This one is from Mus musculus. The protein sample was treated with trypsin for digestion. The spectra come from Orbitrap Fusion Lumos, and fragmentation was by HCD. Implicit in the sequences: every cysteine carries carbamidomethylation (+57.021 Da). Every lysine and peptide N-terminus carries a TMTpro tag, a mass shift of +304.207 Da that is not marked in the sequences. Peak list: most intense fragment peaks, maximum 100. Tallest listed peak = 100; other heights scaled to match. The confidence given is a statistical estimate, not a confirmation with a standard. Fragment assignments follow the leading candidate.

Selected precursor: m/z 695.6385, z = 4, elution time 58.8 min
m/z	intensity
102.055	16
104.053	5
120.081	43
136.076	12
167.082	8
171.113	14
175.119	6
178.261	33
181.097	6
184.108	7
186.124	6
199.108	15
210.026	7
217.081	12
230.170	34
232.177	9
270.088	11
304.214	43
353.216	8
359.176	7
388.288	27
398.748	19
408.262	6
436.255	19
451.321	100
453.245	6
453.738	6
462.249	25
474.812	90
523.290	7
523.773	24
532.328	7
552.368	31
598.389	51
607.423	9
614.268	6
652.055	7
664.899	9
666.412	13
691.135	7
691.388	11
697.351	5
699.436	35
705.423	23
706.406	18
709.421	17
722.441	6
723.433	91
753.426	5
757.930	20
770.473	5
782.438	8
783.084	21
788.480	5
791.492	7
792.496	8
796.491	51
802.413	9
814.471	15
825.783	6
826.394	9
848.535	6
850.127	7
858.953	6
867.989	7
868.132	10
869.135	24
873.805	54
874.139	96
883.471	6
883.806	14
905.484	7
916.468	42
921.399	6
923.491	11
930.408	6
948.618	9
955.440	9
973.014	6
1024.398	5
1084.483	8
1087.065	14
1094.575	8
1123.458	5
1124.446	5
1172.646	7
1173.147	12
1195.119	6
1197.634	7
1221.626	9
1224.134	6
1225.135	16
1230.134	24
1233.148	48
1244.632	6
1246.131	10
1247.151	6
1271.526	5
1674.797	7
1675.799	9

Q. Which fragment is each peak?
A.
- 451.321: y(1)
- 607.423: y(2)
- 304.214: y(2)++
- 948.618: y(5)
- 474.812: y(5)++
- 532.328: y(6)++
- 848.535: y(9)++
- 652.055: y(11)+++
- 1172.646: y(15)++
- 436.255: b(1)
- 523.290: b(2)
- 697.351: b(4)
- 826.394: b(5)
- 955.440: b(6)
- 1084.483: b(7)
- 802.413: b(9)++
- 858.953: b(10)++
- 916.468: b(11)++
- 973.014: b(12)++
- 1087.065: b(14)++
- 705.423: y(3)-NH3
- 353.216: y(3)-NH3++
- 408.262: a(1)
- 691.135: precursor-H2O++++
- 691.388: precursor-NH3++++
- 102.055: Imm-E
- 104.053: Imm-M
- 1173.147: y(15)++ iso1

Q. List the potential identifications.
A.
1. MSSSEEESKIDLLDRK | confident, 99%